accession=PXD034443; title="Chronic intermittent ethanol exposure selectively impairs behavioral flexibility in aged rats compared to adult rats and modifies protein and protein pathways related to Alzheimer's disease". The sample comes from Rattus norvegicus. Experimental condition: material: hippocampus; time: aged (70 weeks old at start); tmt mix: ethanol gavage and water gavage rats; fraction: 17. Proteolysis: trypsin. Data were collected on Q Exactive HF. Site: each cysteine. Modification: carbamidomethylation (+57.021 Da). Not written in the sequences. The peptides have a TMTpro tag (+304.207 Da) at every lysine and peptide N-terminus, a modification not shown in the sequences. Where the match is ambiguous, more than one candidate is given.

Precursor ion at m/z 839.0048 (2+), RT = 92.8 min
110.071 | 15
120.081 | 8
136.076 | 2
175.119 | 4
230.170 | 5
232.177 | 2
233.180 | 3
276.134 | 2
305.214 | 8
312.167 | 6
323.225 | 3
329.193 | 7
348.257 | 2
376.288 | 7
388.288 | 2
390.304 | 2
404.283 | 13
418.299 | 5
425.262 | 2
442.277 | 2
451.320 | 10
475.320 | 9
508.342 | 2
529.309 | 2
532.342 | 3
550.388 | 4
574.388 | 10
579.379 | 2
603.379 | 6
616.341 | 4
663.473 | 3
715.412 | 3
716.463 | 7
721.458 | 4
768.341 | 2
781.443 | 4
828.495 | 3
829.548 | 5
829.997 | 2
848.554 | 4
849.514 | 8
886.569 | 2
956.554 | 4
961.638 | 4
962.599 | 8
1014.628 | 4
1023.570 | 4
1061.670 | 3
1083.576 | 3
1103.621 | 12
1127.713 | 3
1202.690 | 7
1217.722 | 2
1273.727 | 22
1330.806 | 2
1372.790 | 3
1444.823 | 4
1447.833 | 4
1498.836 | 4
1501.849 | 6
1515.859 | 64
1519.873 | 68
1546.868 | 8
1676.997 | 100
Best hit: VAVFQLVSSLPGR [99%]
Modifications: only the fixed ones
Calculated mass: 1675.9946 Da
Bond coverage: 11 of 12
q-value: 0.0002
Species: Rattus norvegicus
Order taken from the database: P11-G12
Interpreted peaks:
110.071 | 15 ?
120.081 | 8 imm(F)
136.076 | 2 ?
175.119 | 4 y(1)
230.170 | 5 ?
232.177 | 2 ?
233.180 | 3 ?
276.134 | 2 ?
305.214 | 8 cleaved tag
312.167 | 6 y(3)-NH3
323.225 | 3 ?
329.193 | 7 y(3)
348.257 | 2 ?
376.288 | 7 a(1)
388.288 | 2 ?
390.304 | 2 ?
404.283 | 13 b(1)
418.299 | 5 ?
425.262 | 2 ?
442.277 | 2 y(4)
451.320 | 10 ?
475.320 | 9 b(2)
508.342 | 2 ?
529.309 | 2 y(5)
532.342 | 3 ?
550.388 | 4 ?
574.388 | 10 b(3)
579.379 | 2 ?
603.379 | 6 ?
616.341 | 4 y(6)
663.473 | 3 ?
715.412 | 3 y(7)
716.463 | 7 ?
721.458 | 4 b(4)
768.341 | 2 ?
781.443 | 4 ?
828.495 | 3 y(8)
829.548 | 5 ?
829.997 | 2 parent-H2O++
848.554 | 4 ?
849.514 | 8 b(5)
886.569 | 2 ?
956.554 | 4 y(9)
961.638 | 4 ?
962.599 | 8 b(6)
1014.628 | 4 ?
1023.570 | 4 ?
1061.670 | 3 b(7)
1083.576 | 3 ?
1103.621 | 12 y(10)
1127.713 | 3 ?
1202.690 | 7 y(11)
1217.722 | 2 b(9)-H2O
1273.727 | 22 y(12)
1330.806 | 2 b(10)-H2O
1372.790 | 3 ?
1444.823 | 4 ?
1447.833 | 4 ?
1498.836 | 4 ?
1501.849 | 6 ?
1515.859 | 64 ?
1519.873 | 68 ?
1546.868 | 8 ?
1676.997 | 100 parent